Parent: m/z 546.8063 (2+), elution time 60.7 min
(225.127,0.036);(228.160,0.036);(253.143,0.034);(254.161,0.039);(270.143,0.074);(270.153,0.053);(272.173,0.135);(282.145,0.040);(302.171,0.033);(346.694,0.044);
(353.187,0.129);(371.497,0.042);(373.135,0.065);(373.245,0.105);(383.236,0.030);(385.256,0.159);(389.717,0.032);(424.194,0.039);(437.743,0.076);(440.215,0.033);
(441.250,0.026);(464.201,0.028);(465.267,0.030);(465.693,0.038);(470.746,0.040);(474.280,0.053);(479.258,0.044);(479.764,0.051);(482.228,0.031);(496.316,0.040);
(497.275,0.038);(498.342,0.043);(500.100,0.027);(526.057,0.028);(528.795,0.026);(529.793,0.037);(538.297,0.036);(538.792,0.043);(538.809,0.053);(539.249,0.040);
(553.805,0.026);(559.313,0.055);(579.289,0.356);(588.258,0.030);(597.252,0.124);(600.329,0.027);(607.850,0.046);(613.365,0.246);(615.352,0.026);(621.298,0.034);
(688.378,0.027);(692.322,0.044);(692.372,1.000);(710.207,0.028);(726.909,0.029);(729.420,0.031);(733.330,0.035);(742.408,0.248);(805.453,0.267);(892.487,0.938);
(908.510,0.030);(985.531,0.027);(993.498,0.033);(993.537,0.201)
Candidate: VTSILDW[+3.9949]VR
How sure: 0.85
PTMs: oxidation to kynurenine on W7 | Theoretical neutral mass: 1091.5975 Da | Bond coverage: 5 of 8 | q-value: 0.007 | Organism: Bos taurus | Order taken from the database: D6-R9
Ion assignments: b3-H2O 270.143 | TSI internal 302.171 | y5²⁺ 346.694 | b4-H2O 383.236 | y7-H2O²⁺ 437.743 | b5-H2O 496.316 | y8²⁺ 497.275 | precursor-NH3²⁺ 538.297 | y4 579.289 | y5 692.372 | y6 805.453 | y7 892.487 | y8 993.537

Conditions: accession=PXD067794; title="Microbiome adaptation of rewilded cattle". The sample analysed here came from Bos taurus. The sample: material: feces; setting: rewilded free-ranging herd, forest and coastal foraging; extract: microbial cell protein, in-gel tryptic digest. Digestion was done with trypsin. Mass spectrometer used: timsTOF Pro.